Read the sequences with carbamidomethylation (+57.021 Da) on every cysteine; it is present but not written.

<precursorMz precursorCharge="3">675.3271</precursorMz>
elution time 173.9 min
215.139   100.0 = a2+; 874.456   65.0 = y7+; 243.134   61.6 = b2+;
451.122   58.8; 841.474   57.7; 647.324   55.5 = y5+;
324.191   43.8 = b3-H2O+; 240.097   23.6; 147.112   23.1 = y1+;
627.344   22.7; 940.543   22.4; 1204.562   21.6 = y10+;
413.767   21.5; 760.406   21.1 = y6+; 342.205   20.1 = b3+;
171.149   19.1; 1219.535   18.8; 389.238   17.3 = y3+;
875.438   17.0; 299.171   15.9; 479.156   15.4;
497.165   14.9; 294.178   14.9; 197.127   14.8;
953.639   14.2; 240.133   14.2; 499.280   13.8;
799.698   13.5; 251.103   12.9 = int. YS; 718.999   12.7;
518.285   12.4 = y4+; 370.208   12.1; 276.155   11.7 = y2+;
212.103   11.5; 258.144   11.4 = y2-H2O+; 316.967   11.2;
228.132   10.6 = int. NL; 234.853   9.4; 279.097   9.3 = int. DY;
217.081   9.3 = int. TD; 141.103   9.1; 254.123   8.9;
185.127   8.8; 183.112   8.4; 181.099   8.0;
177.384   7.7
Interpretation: EIVVTDYSDQNLQ[Deamidated]ELEK 99%
Monoisotopic mass: 2022.9633 Da; Explained intensity: 50%; Bond coverage: 10 of 16; Precursor neutral mass: 2022.959 Da; Order not shown by the fragments: E1-I2, V4-Y7, S8-Q10

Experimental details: Source organism: Homo sapiens. Experimental condition: material: ectopic endometriotic stromal cells; method: SILAC spike-in standard, Q Exactive LC-MS/MS. Digest: trypsin. Which fragmentation method? HCD.